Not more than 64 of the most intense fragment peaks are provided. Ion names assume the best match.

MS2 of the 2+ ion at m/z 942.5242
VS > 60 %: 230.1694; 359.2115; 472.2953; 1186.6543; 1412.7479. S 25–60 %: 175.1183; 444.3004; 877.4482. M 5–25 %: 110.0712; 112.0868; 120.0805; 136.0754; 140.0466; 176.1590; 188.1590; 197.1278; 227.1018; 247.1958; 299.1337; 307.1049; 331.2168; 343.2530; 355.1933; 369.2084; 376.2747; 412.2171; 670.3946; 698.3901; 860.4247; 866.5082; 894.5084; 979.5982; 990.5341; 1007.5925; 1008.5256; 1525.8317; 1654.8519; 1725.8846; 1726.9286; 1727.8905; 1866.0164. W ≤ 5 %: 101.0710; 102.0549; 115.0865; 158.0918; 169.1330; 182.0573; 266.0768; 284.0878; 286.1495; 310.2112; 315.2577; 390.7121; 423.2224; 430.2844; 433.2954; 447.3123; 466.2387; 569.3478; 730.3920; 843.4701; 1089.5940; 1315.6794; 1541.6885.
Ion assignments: 175.1183 (y1 +R), 466.2387 (y3 +YQ), 877.4482 (y7), 990.5341 (y8 +I), 1089.5940 (y9 +V), 1186.6543 (y10 +P), 1412.7479 (y12 +PE), 1525.8317 (y13 +L), 359.2115 (b1 +(tmt)-E), 472.2953 (b2 +L), 569.3478 (b3 +P), 698.3901 (b4 +E), 894.5084 (b6 +PV), 1007.5925 (b7 +I), 158.0918 (y1-NH3), 286.1495 (y2-NH3), 860.4247 (y7-NH3), 331.2168 (a1), 444.3004 (a2), 670.3946 (a4), 979.5982 (a7), 169.1330 (internal-PV-CO), 197.1278 (internal-PV), 227.1018 (internal-PE), 299.1337 (internal-PSN), 310.2112 (internal-PVI), 412.2171 (internal-IPSN), 423.2224 (internal-PEPV), 101.0710 (imm. Q), 102.0549 (imm. E), 112.0868 (imm. R-NH3), 136.0754 (imm. Y), 230.1694 (tag ion)
Putative peptide: (tmt)-ELPEPVIPSNLYQR, probability 99%
Formula: C83[13C]4H139N20[15N]O25
Calculated mass: 1883.0356 Da
Backbone bonds with an ion: 9 of 13
Protein match: Rho-GAP domain-containing protein (NEMVEDRAFT_v1g149666, A7T839)
Protein's organism: Nematostella vectensis
Precursor neutral mass: 1883.034 Da
Order taken from the database: P8-L11, Y12-Q13

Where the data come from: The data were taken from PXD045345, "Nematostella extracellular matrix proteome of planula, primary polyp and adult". Sample species: Nematostella vectensis. The sample: material: decellularized mesoglea (extracellular matrix). For digestion, trypsin was used. Measurements were performed with Q Exactive as the instrument.